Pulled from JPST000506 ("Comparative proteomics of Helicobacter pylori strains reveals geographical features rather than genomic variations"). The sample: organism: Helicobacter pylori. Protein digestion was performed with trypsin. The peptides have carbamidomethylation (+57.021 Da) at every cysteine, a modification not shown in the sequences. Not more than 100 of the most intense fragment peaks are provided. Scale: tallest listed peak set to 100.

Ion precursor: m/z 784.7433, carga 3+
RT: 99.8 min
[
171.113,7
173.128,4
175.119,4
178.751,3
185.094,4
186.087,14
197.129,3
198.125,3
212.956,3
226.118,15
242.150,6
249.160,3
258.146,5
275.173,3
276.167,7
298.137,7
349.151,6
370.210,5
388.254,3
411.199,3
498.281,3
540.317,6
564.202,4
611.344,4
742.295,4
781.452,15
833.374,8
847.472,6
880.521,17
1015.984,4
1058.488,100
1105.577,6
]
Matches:
  AVIQAGAGIVLDSVPQNEANETR (90%)
Mods: none
Molecular formula: C99H166N30O36
Precursor mass error: -0.0 ppm
Source protein: Anthranilate synthase component 1 (trpE, O25869)
Position in protein: 463-485
Taxon: Helicobacter pylori
Measured neutral mass: 2351.208 Da
Residues whose order the peaks leave open: A1-V2, I3-G6, A7-I9, L11-V14, P15-Q16, N17-E21
Fragment annotation: 171.113 = b2, 175.119 = y1, 186.087 = internal AN, 197.129 = internal VP, 198.125 = internal PQ-CO, 226.118 = internal PQ, 242.150 = internal IQ, 276.167 = y2, 370.210 = internal IQAG, 540.317 = b6, 781.452 = b9, 833.374 = y7, 880.521 = b10, 1058.488 = y9